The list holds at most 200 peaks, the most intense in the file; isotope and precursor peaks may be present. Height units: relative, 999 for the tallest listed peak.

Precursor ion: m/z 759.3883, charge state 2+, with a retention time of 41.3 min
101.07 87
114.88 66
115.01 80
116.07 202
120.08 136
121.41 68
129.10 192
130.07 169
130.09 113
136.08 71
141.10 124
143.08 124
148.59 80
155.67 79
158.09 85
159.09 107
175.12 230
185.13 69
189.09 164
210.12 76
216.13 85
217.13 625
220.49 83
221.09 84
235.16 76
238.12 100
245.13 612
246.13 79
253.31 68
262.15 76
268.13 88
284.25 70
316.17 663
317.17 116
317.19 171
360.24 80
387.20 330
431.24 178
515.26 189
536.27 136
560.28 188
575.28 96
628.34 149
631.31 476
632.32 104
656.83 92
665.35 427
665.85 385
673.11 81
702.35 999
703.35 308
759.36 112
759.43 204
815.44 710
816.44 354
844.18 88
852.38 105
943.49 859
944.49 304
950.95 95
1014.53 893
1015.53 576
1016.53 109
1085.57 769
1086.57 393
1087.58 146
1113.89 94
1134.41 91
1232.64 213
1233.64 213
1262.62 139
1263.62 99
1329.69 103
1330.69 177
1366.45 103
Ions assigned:
101.07: imm Q
120.08: imm F
143.08: int. AA
158.09: y1-NH3
175.12: y1
185.13: int. LA
189.09: b2
217.13: int. PF-CO
245.13: int. PF
246.13: int. PF iso1
268.13: b3-H2O
316.17: int. PFA
317.17: int. PFA iso1
317.19: y3
387.20: int. PFAA
431.24: y4
515.26: int. PFAAQ
560.28: y5
575.28: b6
628.34: int. PFAAQL
631.31: y6
632.32: y6 iso1
656.83: y13-NH3^2
665.35: y13^2
665.85: y13^2 iso1
702.35: y7
703.35: y7 iso1
815.44: y8
816.44: y8 iso1
943.49: y9
944.49: y9 iso1
1014.53: y10
1015.53: y10 iso1
1085.57: y11
1086.57: y11 iso1
1232.64: y12
1233.64: y12 iso1
1329.69: y13
Rank 1: STPFAAQLAAENAAR (0.99)
Molecular formula: C65H104N20O22; Calculated monoisotopic mass: 1516.7634 Da; Error: -0.9 ppm; Order not shown by the fragments: S1-T2

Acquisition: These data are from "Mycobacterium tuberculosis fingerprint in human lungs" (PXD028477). Species in the dataset: Homo sapiens and Mycobacterium tuberculosis H37Rv. Experimental condition: material: exhaled breath condensate; extract: total protein, trypsin digest. The digestion used trypsin. Measured on Q Exactive HF-X.